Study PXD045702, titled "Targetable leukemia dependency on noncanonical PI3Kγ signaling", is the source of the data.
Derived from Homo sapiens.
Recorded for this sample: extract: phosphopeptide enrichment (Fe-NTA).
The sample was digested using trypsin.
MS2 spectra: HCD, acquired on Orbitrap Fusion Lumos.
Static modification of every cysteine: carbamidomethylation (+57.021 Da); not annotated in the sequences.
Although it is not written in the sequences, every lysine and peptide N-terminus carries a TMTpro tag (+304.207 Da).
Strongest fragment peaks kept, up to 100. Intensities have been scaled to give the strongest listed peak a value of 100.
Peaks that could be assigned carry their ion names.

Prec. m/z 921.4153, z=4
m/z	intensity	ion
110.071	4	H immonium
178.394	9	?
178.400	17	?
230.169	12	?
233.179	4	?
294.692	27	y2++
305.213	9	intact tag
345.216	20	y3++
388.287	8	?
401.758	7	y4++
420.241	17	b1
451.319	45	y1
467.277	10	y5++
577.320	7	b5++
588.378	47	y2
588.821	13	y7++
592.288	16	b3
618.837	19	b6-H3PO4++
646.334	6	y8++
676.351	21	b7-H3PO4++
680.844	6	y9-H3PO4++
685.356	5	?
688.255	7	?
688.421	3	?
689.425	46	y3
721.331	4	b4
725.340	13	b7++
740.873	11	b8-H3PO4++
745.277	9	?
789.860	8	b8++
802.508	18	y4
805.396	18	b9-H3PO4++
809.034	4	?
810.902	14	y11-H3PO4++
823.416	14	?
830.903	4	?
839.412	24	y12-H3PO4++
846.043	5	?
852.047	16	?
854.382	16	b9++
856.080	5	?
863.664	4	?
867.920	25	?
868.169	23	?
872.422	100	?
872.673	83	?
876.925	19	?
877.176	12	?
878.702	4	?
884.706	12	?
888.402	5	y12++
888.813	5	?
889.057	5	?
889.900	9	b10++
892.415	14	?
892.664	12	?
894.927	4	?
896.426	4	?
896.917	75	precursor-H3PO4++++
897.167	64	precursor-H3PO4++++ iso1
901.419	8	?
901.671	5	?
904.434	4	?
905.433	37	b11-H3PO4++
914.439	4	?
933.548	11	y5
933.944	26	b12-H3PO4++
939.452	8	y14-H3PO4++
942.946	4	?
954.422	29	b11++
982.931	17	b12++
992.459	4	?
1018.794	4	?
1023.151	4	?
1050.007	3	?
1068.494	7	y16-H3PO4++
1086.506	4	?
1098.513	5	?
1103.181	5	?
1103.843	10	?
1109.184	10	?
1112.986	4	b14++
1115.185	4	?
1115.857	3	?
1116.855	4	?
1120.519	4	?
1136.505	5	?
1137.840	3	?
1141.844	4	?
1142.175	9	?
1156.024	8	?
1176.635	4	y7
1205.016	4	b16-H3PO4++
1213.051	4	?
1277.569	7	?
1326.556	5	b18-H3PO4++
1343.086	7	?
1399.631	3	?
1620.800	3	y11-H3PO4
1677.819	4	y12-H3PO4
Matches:
1. DGDEKT(+79.97)DEEAEGPYS(+79.97)DNEMLTHK (confidence 99%)
Modified residues: phosphorylation on T6 and phosphorylation on S15 | Calculated monoisotopic mass: 3681.6252 Da | Precursor error: +1.9 ppm | Matched intensity: 56% | From protein: Receptor expression-enhancing protein 3 (REEP3, Q6NUK4) | Taxon: Homo sapiens | Observed mass: 3681.632 Da | Order not fixed by the main ion series: G2-D3, T6-D7, P13-Y14, N17-E18